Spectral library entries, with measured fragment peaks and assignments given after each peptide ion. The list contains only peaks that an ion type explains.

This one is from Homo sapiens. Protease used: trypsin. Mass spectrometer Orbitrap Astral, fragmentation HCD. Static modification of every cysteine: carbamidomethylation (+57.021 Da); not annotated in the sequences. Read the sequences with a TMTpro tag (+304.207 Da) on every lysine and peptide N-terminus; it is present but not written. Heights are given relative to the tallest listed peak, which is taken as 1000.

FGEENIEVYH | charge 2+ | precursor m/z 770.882
```
110.071:340 Imm-H
136.077:267 Imm-Y
156.076:1000 y(1)
301.129:132 y(2)-H2O
319.139:351 y(2)
342.201:56 IEV internal
452.284:250 b(1)
509.302:187 b(2)
610.348:152 a(3)
749.378:175 b(4)-H2O
881.431:382 b(5)
1095.565:59 a(7)
1123.559:751 b(7)
1205.609:111 b(8)-NH3
```
Estimated confidence: 0.99

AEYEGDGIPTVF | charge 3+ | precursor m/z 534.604
```
120.081:717 Imm-F
136.076:1000 Imm-Y
166.085:878 y(1)
265.152:70 y(2)
280.164:574 PTV-H2O internal
298.175:107 PTV internal
343.159:120 GDGI internal
348.254:130 a(1)
463.252:175 y(4)
477.302:56 a(2)
505.295:666 b(2)
640.364:131 a(3)
668.353:513 b(3)
797.399:258 b(4)
805.413:71 y(8)
836.411:49 b(5)-H2O
934.441:260 y(9)
969.455:176 b(6)
998.468:92 a(7)
1026.467:426 b(7)
1111.562:342 a(8)
1139.563:390 b(8)
```
Estimated confidence: 0.99